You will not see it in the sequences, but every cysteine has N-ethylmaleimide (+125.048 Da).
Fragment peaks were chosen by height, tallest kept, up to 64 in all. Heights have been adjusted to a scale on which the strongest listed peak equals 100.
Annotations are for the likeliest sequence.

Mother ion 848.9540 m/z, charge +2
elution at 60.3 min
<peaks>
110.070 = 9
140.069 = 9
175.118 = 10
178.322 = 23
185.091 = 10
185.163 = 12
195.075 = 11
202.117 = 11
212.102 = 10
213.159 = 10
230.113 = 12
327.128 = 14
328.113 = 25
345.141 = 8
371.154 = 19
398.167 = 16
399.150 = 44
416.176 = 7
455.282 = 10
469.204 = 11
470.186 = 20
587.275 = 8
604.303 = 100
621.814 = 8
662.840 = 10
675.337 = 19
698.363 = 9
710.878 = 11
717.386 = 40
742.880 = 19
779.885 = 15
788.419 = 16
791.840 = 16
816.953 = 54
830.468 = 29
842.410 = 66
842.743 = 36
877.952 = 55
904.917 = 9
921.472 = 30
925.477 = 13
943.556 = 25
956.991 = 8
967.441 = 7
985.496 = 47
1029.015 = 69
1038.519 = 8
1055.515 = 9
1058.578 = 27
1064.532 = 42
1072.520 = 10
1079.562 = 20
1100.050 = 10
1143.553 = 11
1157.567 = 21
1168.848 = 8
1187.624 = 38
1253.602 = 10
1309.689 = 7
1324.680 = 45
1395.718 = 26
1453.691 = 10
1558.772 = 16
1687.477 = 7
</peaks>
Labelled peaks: {"y1 +R": 175.118, "y6": 675.337, "y7 +L": 788.419, "y8 +H": 925.477, "y9 +M[+15.9949]": 1072.520, "y10 +A": 1143.553, "y11++ +V": 621.814, "y13++ +LE": 742.880, "b2 +LV": 213.159, "b4 +LE": 455.282, "y13-CH4SO++": 710.878, "a2": 185.163, "p-CH4SO++": 816.953, "Imm-H": 110.070}
Peptide matches: {"LVLEVAM[+15.9949]HLGENTVR": "high, 90%"}
PTMs: oxidation on M7
Elemental formula: C73H125N21O23S
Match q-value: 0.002
Observed mass: 1695.893 Da

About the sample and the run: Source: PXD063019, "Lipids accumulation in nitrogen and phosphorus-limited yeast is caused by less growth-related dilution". The study covers Yarrowia lipolytica and Rhodotorula toruloides. Recorded for this sample: strain: IFO0880; material: cells; method: label-free data-dependent acquisition, Orbitrap Fusion Lumos. The protease used was trypsin. Fragmentation technique: HCD.